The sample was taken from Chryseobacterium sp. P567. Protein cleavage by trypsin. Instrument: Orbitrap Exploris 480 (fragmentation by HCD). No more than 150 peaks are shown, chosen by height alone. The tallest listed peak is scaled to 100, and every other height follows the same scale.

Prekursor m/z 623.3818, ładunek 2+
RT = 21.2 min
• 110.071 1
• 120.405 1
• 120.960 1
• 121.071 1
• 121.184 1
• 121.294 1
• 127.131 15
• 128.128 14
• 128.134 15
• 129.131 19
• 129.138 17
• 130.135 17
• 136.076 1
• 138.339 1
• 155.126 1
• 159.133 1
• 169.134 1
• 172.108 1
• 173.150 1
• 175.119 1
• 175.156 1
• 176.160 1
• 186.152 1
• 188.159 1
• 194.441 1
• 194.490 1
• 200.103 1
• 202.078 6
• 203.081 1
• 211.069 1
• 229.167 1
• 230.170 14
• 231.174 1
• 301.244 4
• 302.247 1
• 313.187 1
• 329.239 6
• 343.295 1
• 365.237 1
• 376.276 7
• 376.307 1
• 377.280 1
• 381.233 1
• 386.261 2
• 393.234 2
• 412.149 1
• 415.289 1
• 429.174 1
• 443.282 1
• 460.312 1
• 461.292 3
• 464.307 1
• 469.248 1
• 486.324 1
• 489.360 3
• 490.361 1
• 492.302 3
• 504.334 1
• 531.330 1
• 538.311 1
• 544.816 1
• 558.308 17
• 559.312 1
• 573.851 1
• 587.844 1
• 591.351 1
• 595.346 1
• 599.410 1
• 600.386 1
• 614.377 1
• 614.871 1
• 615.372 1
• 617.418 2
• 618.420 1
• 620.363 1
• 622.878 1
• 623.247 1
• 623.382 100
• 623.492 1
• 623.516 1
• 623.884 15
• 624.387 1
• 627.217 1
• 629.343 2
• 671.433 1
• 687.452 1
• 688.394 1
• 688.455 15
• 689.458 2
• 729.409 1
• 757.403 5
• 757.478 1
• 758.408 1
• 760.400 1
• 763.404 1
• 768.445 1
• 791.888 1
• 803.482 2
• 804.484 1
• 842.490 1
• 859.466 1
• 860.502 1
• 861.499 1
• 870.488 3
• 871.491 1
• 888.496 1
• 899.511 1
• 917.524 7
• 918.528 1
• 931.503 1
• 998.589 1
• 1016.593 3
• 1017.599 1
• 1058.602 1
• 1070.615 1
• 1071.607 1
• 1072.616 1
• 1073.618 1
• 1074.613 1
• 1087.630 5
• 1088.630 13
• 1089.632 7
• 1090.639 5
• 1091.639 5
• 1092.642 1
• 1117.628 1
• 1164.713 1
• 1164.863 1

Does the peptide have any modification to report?
Yes. Mods: a TMT 6/10/11-plex tag on the N-terminus, deamidation on N4 and a TMT 6/10/11-plex tag on K8.

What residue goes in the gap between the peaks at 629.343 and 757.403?
The distance between the peaks is 128.060, which fits the residue mass of glutamine (Q), 128.059.

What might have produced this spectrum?
[+229.1629]-VGGN[+0.9840]AQIK[+229.1629]
Confidence in the match: almost certain
Competing matches: none

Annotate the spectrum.
reporter 127.131 | reporter 128.128 | reporter 128.134 | reporter 129.131 | reporter 129.138 | reporter 130.135 | internal-AQ-CO 172.108 | internal-AQ 200.103 | cleaved tag 230.170 | cleaved tag M+1 231.174 | a1+ 301.244 | a1+ M+1 302.247 | internal-AQI 313.187 | b1+ 329.239 | y1+ 376.276 | y1+ M+1 377.280 | b2+ 386.261 | a3+ 415.289 | b3+ 443.282 | y2+ 489.360 | y2+ M+1 490.361 | b4+ 558.308 | b4+ M+1 559.312 | y3-H2O+ 599.410 | y3-NH3+ 600.386 | prec-H2O++ 614.377 | prec-NH3++ 614.871 | prec-NH3++ M+1 615.372 | y3+ 617.418 | y3+ M+1 618.420 | prec++ 623.382 | prec++ M+1 623.884 | prec++ M+2 624.387 | b5+ 629.343 | y4-NH3+ 671.433 | y4+ 688.455 | y4+ M+1 689.458 | a6+ 729.409 | b6+ 757.403 | b6+ M+1 758.408 | y5+ 803.482 | y5+ M+1 804.484 | a7+ 842.490 | y6+ 860.502 | y6+ M+1 861.499 | b7+ 870.488 | b7+ M+1 871.491 | y7+ 917.524 | y7+ M+1 918.528

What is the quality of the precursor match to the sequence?
Using the theoretical m/z of 623.3820, one obtains an error of -0.3 ppm.

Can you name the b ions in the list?
b1, b2, b3, b4, b5, b6 and b7.